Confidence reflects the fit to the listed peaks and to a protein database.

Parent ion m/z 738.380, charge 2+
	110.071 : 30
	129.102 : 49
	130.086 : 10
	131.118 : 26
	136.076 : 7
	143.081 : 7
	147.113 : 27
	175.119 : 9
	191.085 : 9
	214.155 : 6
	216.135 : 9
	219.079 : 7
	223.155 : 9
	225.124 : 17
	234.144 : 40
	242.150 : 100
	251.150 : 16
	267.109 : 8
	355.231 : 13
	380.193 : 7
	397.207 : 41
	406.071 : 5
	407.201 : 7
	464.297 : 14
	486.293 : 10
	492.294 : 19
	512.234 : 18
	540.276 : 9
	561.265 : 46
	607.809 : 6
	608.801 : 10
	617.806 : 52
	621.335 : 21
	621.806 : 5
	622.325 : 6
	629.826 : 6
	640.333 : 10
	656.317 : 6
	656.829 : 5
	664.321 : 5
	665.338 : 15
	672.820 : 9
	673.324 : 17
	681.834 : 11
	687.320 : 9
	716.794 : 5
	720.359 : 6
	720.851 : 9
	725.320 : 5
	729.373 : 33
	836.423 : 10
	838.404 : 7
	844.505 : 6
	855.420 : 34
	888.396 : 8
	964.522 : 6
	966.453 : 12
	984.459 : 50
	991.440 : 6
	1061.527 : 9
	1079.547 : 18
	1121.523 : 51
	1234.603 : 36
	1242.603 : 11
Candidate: LQLHESQKDYSK
P(correct): 99%
Modified residues: none | Molecular formula: C64H102N18O22 | Intensity explained: 83% | Backbone bonds with an ion: 10 of 11 | Precursor neutral mass: 1474.745 Da | Order not fixed by the main ion series: S6-Q7
Explained peaks: 110.071 H immonium, 129.102 y1-H2O, 130.086 y1-NH3, 136.076 Y immonium, 147.113 y1, 214.155 a2, 216.135 y2-H2O, 223.155 LH-CO internal, 225.124 b2-NH3, 234.144 y2, 242.150 b2, 251.150 LH internal, 267.109 HE internal, 355.231 b3, 380.193 LHE internal, 397.207 y3, 464.297 a4, 492.294 b4, 512.234 y4, 540.276 b9 2+, 561.265 y9 2+, 608.801 y10-H2O 2+, 617.806 y10 2+, 621.335 b5, 621.806 b10 2+, 622.325 y5-H2O, 640.333 y5, 656.317 b11-H2O 2+, 673.324 y11-NH3 2+, 681.834 y11 2+, 729.373 precursor-H2O 2+, 836.423 b7, 838.404 y7-NH3, 855.420 y7, 964.522 b8, 966.453 y8-H2O, 984.459 y8, 1061.527 b9-H2O, 1079.547 b9, 1121.523 y9, 1234.603 y10, 1242.603 b10

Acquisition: The study covers Homo sapiens and Mus musculus. Enzymatic digestion was performed using trypsin. Note that the instrument was Q Exactive.